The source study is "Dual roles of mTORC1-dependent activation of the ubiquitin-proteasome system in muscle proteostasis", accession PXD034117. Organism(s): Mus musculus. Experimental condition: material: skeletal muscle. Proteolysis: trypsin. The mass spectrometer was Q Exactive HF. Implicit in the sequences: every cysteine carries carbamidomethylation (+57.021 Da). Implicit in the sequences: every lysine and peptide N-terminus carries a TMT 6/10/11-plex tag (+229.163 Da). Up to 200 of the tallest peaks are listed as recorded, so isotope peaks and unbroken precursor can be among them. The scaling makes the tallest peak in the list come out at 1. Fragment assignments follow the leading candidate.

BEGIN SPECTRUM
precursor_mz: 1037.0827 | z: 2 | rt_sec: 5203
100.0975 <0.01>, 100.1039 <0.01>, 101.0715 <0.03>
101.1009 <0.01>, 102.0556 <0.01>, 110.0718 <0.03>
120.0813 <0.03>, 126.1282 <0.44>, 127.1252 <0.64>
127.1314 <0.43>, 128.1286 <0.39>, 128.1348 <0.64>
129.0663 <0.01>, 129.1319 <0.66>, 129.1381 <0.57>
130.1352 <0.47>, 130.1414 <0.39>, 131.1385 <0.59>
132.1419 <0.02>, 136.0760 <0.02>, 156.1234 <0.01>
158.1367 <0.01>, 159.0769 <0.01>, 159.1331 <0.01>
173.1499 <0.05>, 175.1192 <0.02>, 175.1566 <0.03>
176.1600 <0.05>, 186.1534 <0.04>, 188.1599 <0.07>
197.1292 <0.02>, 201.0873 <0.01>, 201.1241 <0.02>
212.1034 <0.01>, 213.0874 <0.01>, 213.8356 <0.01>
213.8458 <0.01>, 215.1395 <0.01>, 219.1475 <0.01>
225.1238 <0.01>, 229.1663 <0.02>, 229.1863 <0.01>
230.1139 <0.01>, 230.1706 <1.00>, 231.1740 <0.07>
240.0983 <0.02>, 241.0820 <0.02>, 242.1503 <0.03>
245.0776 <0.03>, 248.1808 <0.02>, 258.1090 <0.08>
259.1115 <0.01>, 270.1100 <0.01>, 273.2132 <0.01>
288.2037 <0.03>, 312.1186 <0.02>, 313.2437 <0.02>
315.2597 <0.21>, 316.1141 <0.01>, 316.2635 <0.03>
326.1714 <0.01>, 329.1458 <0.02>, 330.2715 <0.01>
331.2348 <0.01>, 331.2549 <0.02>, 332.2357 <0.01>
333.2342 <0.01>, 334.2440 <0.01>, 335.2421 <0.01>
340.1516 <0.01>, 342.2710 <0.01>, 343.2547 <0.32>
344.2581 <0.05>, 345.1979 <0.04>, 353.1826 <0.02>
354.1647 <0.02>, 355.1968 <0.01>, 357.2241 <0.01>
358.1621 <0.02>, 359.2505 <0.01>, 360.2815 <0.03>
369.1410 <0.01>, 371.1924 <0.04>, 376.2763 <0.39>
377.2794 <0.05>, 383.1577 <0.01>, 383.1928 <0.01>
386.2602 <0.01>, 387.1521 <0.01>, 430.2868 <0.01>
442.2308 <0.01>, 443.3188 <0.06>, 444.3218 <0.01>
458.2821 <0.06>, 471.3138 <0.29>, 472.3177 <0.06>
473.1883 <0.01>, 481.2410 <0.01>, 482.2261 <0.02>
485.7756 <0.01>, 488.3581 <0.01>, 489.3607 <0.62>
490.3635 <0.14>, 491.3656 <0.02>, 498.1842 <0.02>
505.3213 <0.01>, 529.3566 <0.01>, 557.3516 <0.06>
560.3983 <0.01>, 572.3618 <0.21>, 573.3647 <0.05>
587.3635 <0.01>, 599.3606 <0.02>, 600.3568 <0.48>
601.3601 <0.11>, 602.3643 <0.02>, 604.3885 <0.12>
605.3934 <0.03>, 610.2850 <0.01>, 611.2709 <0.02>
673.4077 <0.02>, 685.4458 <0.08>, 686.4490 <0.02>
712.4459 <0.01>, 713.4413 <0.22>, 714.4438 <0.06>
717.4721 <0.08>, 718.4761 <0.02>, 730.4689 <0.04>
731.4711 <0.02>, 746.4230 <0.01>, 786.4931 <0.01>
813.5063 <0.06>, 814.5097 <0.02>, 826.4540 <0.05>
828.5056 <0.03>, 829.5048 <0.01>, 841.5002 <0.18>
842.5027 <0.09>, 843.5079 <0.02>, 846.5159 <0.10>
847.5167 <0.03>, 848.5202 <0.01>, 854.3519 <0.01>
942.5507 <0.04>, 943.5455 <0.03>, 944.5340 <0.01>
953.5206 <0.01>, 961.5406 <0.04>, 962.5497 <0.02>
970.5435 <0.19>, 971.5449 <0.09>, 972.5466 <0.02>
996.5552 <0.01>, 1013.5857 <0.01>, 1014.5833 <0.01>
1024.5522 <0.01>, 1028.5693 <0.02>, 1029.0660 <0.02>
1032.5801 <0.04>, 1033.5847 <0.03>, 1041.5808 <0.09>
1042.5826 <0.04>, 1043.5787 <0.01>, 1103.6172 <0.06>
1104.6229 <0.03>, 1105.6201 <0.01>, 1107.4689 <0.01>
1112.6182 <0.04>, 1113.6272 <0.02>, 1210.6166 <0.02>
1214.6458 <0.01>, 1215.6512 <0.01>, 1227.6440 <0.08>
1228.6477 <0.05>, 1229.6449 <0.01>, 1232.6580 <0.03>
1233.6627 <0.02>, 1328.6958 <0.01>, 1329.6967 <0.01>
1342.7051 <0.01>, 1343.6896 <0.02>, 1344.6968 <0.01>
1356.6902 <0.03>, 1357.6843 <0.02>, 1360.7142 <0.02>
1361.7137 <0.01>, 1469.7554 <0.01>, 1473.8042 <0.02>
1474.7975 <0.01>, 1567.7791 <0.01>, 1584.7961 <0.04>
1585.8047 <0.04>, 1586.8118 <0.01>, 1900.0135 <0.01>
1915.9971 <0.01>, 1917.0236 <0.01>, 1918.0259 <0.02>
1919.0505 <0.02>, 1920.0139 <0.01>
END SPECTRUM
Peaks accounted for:
376.2763	y1 +K
489.3607	y2 +L
604.3885	y3 +D
717.4721	y4 +L
846.5159	y5 +E
961.5406	y6 +D
1032.5801	y7 +A
1103.6172	y8 +A
1232.6580	y9 +E
1360.7142	y10 +Q
1473.8042	y11 +L
343.2547	b1 +L
471.3138	b2 +Q
600.3568	b3 +E
713.4413	b4 +L
841.5002	b5 +Q
970.5435	b6 +E
1041.5808	b7 +A
1112.6182	b8 +A
1227.6440	b9 +D
1356.6902	b10 +E
1584.7961	b12 +LD
359.2505	y1-NH3
587.3635	y3-NH3
828.5056	y5-H2O
1214.6458	y9-H2O
1342.7051	y10-H2O
1343.6896	y10-NH3
953.5206	b6-NH3
1024.5522	b7-NH3
1210.6166	b9-NH3
1567.7791	b12-NH3
315.2597	a1
443.3188	a2
572.3618	a3
685.4458	a4
813.5063	a5
942.5507	a6
1013.5857	a7
1328.6958	a10
1028.5693	precursor-NH3(2+)
201.0873	internal-EA
230.1139	internal-QE-CO
240.0983	internal-QE-H2O
242.1503	internal-LQ
245.0776	internal-DE
258.1090	internal-QE
316.1141	internal-ADE
329.1458	internal-QEA
340.1516	internal-DEL-H2O
353.1826	internal-QEL-H2O
358.1621	internal-DEL
371.1924	internal-QEL
387.1521	internal-EAAD
442.2308	internal-LQEA
473.1883	internal-DELD
101.0715	immonium Q
102.0556	immonium E
230.1706	whole tag
126.1282	tag reporter
127.1252	tag reporter
127.1314	tag reporter
128.1286	tag reporter
128.1348	tag reporter
129.1319	tag reporter
129.1381	tag reporter
130.1352	tag reporter
130.1414	tag reporter
131.1385	tag reporter
132.1419	tag reporter M+1
231.1740	whole tag M+1
259.1115	internal-QE M+1
316.2635	a1 M+1
344.2581	b1 M+1
377.2794	y1 M+1
444.3218	a2 M+1
472.3177	b2 M+1
490.3635	y2 M+1
491.3656	y2 M+2
573.3647	a3 M+1
601.3601	b3 M+1
602.3643	b3 M+2
605.3934	y3 M+1
686.4490	a4 M+1
714.4438	b4 M+1
718.4761	y4 M+1
814.5097	a5 M+1
829.5048	y5-H2O M+1
842.5027	b5 M+1
843.5079	b5 M+2
847.5167	y5 M+1
848.5202	y5 M+2
943.5455	a6 M+1
962.5497	y6 M+1
971.5449	b6 M+1
972.5466	b6 M+2
1029.0660	precursor-NH3(2+) M+1
1033.5847	y7 M+1
1042.5826	b7 M+1
1043.5787	b7 M+2
1104.6229	y8 M+1
1105.6201	y8 M+2
1113.6272	b8 M+1
1215.6512	y9-H2O M+1
1228.6477	b9 M+1
1229.6449	b9 M+2
1233.6627	y9 M+1
1329.6967	a10 M+1
1344.6968	y10-NH3 M+1
1357.6843	b10 M+1
1361.7137	y10 M+1
1474.7975	y11 M+1
1585.8047	b12 M+1
1586.8118	b12 M+2
Top candidate: LQELQEAADELDLK 0.99
Molecular formula: C85[13C]8H155N19[15N]2O31
Monoisotopic mass: 2072.1407 Da
Mass error: +4.9 ppm
Matched intensity: 90%
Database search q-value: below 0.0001
Protein: Dystrophin (Dmd, P11531)
Protein positions: 2929-2942
Organism: Mus musculus
Residues the ladder does not order: none